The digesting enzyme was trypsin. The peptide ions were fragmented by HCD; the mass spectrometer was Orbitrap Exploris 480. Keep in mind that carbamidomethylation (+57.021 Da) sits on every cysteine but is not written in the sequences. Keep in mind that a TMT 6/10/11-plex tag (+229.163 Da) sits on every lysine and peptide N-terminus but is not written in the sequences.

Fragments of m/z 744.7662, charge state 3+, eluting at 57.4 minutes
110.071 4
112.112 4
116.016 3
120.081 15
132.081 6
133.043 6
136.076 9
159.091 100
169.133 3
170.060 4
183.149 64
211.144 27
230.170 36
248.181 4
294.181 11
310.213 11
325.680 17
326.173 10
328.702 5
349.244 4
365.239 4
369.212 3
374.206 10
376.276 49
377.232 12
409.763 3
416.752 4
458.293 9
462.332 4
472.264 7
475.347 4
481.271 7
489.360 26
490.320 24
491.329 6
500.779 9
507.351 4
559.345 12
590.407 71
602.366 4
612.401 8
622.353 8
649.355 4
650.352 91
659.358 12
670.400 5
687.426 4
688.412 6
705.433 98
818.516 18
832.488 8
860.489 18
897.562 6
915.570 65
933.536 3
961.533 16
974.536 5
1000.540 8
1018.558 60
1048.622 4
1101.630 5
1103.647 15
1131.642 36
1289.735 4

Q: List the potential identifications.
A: FICPLTGLWPIN(deam)TLK - firm, 99%

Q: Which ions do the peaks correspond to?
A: immonium F at 120.081; immonium C(cam) at 133.043; immonium W at 159.091; internal PL-28 at 183.149; internal PL at 211.144; cleaved tag at 230.170; internal PIN(deam) at 326.173; a1 at 349.244; internal PLTG at 369.212; y1 at 376.276; y5^2 at 409.763; y6^2 at 458.293; a2 at 462.332; y2 at 489.360; b2 at 490.320; y3 at 590.407; a3 at 622.353; b3 at 650.352; y4-18 at 687.426; y4-17 at 688.412; y4 at 705.433; y5 at 818.516; a5 at 832.488; b5 at 860.489; y6-18 at 897.562; y6 at 915.570; a6 at 933.536; b6 at 961.533; b7-18 at 1000.540; b7 at 1018.558; a8 at 1103.647; b8 at 1131.642

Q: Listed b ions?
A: b2, b3, b5, b6, b7 and b8.

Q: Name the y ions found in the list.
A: y1, y2, y3, y4, y5 and y6.